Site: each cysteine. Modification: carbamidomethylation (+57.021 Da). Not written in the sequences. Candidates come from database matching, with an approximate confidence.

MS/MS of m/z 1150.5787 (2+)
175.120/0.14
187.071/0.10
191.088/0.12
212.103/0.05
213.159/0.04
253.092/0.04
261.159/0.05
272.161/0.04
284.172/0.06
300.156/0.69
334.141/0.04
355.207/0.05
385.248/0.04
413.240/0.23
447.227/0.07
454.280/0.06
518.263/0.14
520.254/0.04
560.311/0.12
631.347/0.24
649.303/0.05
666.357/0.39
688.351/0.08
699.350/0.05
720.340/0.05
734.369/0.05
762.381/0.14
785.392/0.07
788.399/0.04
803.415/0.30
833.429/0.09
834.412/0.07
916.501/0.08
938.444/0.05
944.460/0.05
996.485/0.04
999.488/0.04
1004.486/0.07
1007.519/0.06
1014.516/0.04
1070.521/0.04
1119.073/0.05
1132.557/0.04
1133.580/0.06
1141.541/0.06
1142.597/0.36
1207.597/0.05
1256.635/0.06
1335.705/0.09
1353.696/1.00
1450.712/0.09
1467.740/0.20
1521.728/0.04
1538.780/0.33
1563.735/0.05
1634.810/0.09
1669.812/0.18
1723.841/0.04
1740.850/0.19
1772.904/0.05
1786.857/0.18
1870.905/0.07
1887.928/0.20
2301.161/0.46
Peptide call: DALIFAMANPNPEIHPDVAHK (very strong, 99%)
Calculated mass: 2299.1419 Da; Mass error: +0.4 ppm; Organism: Streptomyces rimosus; Stretches of unproven order: D1-A2, P12-E13, P16-D17, H20-K21
Assignments: 1353.70 is y12, 300.16 is b3, 666.36 is y6, 1142.60 is y10, 1538.78 is y14, 803.42 is y7, 631.35 is b6, 413.24 is b4, 1887.93 is y17, 1467.74 is y13, 1740.85 is y16, 1669.81 is y15, 762.38 is b7, 560.31 is b5, 187.07 is b2, 1450.71 is y13-NH3, 1335.71 is y12-H2O, 833.43 is b8, 1634.81 is b15, 916.50 is y8, 785.39 is y7-H2O, 1870.91 is y17-NH3, 454.28 is y4, 1141.54 is b11-NH3, 284.17 is y2, 1256.64 is y11, 355.21 is y3, 212.10 is int NP, 944.46 is y17++, 261.16 is int IF, 734.37 is y13++, 272.16 is a3, 520.25 is int PDVAH, 1723.84 is y16-NH3, 385.25 is a4, 1521.73 is y14-NH3

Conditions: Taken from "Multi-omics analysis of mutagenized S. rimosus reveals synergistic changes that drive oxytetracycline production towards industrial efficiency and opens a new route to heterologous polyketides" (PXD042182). Sample species: Streptomyces rimosus subsp. rimosus. Recorded for this sample: material: cells. For digestion, trypsin was used. What were the spectra measured on? Q Exactive HF. Charge deconvolution was applied to those fragments whose charge was readable.